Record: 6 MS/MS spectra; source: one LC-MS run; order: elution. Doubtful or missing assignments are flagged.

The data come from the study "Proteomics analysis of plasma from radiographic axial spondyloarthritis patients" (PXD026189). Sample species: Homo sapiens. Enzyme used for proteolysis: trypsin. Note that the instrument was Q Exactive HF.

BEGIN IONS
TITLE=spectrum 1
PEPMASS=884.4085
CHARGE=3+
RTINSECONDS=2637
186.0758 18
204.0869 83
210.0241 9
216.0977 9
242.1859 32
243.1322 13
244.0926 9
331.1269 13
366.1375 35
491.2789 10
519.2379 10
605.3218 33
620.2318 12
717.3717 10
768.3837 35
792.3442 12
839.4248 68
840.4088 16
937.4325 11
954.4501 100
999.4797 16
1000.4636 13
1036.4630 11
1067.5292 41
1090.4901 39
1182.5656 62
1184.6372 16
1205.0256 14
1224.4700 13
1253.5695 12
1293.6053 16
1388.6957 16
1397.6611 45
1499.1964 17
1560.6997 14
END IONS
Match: LKTQFN[+0.9840]NNEYSQDLDAYNTKDK isolated at M+1
How sure: 80%
Lower-ranked matches: LKTQ[+0.9840]FNNNEYSQDLDAYNTKDK isolated at M+1 [5%]; none of these [15%]
Observed mass: 2650.204 Da (M+1 peak)
Identified fragments for the leading candidate: 216.0977 = int SQ | 242.1859 = b2 | 244.0926 = int NE | 491.2789 = y4 | 605.3218 = y5 | 768.3837 = y6 | 792.3442 = b13++ | 839.4248 = y7 | 937.4325 = y8-NH3 | 954.4501 = y8 | 1067.5292 = y9 | 1090.4901 = y18++ | 1182.5656 = y10 | 1205.0256 = y20++ | 1253.5695 = b10 | 1293.6053 = y11-NH3 | 1397.6611 = y12 | 1560.6997 = y13

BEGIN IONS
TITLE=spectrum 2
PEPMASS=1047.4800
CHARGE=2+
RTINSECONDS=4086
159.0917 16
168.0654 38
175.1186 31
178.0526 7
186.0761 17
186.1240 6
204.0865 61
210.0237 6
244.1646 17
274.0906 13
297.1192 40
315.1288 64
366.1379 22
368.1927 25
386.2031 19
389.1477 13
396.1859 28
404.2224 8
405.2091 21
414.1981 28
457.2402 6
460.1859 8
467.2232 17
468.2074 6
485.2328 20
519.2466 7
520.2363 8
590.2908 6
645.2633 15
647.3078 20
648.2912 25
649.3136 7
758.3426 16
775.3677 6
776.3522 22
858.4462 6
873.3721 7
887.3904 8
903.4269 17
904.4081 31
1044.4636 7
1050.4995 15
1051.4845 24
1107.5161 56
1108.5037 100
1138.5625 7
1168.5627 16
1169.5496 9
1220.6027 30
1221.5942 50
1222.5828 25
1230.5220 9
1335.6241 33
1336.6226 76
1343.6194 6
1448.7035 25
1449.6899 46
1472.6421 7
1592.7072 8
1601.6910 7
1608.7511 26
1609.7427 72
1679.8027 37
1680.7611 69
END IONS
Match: EANVAC[+57.0215]LDLGFQQ[+0.9840]GADTQR
How sure: 55%
Lower-ranked matches: EANVAC[+57.0215]LDLGFQQGADTQ[+0.9840]R [30%]; EANVAC[+57.0215]LDLGFQ[+0.9840]QGADTQR [10%]
The fragments leave the site open.
Observed mass: 2092.945 Da
Identified fragments for the leading candidate: 175.1186 = y1 | 297.1192 = b3-H2O | 315.1288 = b3 | 386.2031 = a4 | 389.1477 = int C[+57.0215]LD | 396.1859 = b4-H2O | 404.2224 = y3 | 414.1981 = b4 | 457.2402 = a5 | 460.1859 = int AC[+57.0215]LD | 467.2232 = b5-H2O | 468.2074 = b5-NH3 | 485.2328 = b5 | 519.2466 = y4 | 590.2908 = y5 | 645.2633 = b6 | 647.3078 = y6 | 758.3426 = b7 | 776.3522 = y7 | 873.3721 = b8 | 887.3904 = y8-NH3 | 904.4081 = y8 | 1051.4845 = y9 | 1108.5037 = y10 | 1221.5942 = y11 | 1336.6226 = y12 | 1449.6899 = y13 | 1592.7072 = y14-NH3 | 1609.7427 = y14 | 1680.7611 = y15

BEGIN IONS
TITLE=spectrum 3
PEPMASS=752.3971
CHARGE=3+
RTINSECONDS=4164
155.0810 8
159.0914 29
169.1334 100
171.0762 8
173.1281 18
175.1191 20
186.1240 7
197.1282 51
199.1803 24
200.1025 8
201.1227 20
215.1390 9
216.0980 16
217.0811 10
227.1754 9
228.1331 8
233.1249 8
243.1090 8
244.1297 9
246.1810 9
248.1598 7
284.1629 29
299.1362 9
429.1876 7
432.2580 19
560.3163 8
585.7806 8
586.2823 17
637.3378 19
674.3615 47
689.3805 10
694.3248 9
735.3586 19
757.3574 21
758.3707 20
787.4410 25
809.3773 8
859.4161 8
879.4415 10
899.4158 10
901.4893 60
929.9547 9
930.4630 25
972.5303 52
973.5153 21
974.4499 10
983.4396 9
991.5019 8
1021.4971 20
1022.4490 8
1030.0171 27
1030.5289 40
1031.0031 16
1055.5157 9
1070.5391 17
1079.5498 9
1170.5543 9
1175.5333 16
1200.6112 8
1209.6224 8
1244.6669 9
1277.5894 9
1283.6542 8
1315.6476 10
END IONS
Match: PVSLTGKQEDDLANINQWVK
How sure: 99%
Lower-ranked matches: none
Matched intensity: 59%
Observed mass: 2254.169 Da
Residues the ladder does not order: G6-E9, V19-K20
Identified fragments: 159.0914 = imm W | 169.1334 = a2 | 173.1281 = int SL-CO | 186.1240 = int GK | 197.1282 = b2 | 201.1227 = int SL | 215.1390 = int LT | 228.1331 = int NI | 243.1090 = int NQ | 246.1810 = y2 | 284.1629 = b3 | 429.1876 = int NQW | 432.2580 = y3 | 560.3163 = y4 | 585.7806 = b11++ | 674.3615 = y5 | 787.4410 = y6 | 879.4415 = y15++ | 901.4893 = y7 | 929.9547 = y16++ | 972.5303 = y8 | 1021.4971 = y18-NH3++ | 1030.0171 = y18++ | 1055.5157 = b10 | 1070.5391 = y19-H2O++ | 1079.5498 = y19++ | 1170.5543 = b11 | 1200.6112 = y10 | 1283.6542 = b12 | 1315.6476 = y11

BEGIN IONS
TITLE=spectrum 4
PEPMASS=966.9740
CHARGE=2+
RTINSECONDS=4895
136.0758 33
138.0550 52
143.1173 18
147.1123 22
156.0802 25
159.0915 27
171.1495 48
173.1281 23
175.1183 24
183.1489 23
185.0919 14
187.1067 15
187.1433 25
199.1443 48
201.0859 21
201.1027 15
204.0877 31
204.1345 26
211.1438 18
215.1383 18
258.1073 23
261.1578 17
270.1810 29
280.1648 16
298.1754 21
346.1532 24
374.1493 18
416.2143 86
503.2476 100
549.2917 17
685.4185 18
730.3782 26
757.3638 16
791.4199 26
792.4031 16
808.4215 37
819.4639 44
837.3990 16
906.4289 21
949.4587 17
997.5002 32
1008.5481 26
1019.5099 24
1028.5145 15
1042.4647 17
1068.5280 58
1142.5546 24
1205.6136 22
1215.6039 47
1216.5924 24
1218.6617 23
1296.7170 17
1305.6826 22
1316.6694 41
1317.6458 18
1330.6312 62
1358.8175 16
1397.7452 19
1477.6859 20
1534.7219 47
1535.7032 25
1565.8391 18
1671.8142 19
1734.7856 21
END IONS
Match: VVAEGFDFAN[-17.0265]GINISPDGK
How sure: 70%
Lower-ranked matches: none of these [30%]
Observed mass: 1931.933 Da
Identified fragments: 147.1123 = y1 | 171.1495 = a2 | 187.1067 = y2-NH3 | 199.1443 = b2 | 204.1345 = y2 | 258.1073 = int AEG | 270.1810 = b3 | 280.1648 = int ISP-H2O | 298.1754 = int ISP | 416.2143 = y4 | 503.2476 = y5 | 730.3782 = y7 | 997.5002 = y10 | 1068.5280 = y11 | 1215.6039 = y12 | 1330.6312 = y13 | 1477.6859 = y14 | 1534.7219 = y15 | 1734.7856 = y17

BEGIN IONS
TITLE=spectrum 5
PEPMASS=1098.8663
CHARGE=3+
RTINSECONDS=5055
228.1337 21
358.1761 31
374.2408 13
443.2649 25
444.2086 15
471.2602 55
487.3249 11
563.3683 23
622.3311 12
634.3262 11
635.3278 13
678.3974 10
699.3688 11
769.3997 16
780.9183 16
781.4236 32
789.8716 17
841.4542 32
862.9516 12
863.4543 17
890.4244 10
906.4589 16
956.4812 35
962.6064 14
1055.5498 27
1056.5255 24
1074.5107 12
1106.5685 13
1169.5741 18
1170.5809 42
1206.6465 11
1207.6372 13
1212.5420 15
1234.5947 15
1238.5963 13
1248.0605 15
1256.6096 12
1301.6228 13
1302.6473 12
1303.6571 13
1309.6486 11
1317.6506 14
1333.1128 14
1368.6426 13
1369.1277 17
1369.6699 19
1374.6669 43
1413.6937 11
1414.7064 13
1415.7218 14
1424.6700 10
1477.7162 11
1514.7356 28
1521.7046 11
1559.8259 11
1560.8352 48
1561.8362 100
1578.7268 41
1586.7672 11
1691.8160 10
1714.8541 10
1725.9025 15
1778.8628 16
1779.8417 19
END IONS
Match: NVKEN[+0.9840]IQDNISLFSLGM[+15.9949]GFDVDYDFLKR
How sure: 60%
Lower-ranked matches: N[+0.9840]VKENIQDNISLFSLGM[+15.9949]GFDVDYDFLKR [30%]
The fragments leave the site open.
Observed mass: 3293.577 Da
Identified fragments for the leading candidate: 443.2649 = a4 | 471.2602 = b4 | 563.3683 = y4 | 678.3974 = y5 | 699.3688 = b6 | 789.8716 = y13++ | 841.4542 = y6 | 956.4812 = y7 | 1055.5498 = y8 | 1169.5741 = b10 | 1170.5809 = y9 | 1234.5947 = y21++ | 1238.5963 = b11-H2O | 1256.6096 = b11 | 1317.6506 = y10 | 1374.6669 = y11 | 1514.7356 = y13-CH4SO | 1521.7046 = y12 | 1578.7268 = y13 | 1586.7672 = b14-NH3 | 1691.8160 = y14 | 1714.8541 = y15-CH4SO | 1778.8628 = y15

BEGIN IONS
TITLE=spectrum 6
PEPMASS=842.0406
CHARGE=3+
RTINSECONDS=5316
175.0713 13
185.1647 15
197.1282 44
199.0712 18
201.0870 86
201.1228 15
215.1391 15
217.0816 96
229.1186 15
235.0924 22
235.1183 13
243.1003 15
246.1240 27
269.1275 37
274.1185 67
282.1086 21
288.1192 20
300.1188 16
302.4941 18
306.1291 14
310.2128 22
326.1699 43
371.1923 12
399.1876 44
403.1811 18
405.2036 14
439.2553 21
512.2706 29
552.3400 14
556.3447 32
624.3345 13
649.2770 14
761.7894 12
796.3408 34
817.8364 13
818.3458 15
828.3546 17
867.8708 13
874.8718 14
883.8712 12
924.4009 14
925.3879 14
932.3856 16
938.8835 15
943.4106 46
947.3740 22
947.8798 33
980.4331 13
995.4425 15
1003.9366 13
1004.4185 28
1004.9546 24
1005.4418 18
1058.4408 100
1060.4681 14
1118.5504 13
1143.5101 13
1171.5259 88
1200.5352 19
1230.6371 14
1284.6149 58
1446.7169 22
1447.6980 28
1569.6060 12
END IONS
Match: SWVPHTFESELSDPVELLVAES with an iron(III) ion in place of three protons (+52.911 Da) (unlocalised)
How sure: 40%
Lower-ranked matches: none of these [60%]
Observed mass: 2523.100 Da
Identified fragments: 217.0816 = y2-H2O | 235.0924 = y2 | 246.1240 = a2 | 274.1185 = b2 | 282.1086 = int SDP-H2O | 288.1192 = y3-H2O | 300.1188 = int SDP | 306.1291 = y3 | 399.1876 = int SDPV | 405.2036 = y4 | 947.3740 = b16++ | 947.8798 = b16++ isotope | 1003.9366 = b17++ | 1060.4681 = b18++ | 1200.5352 = b10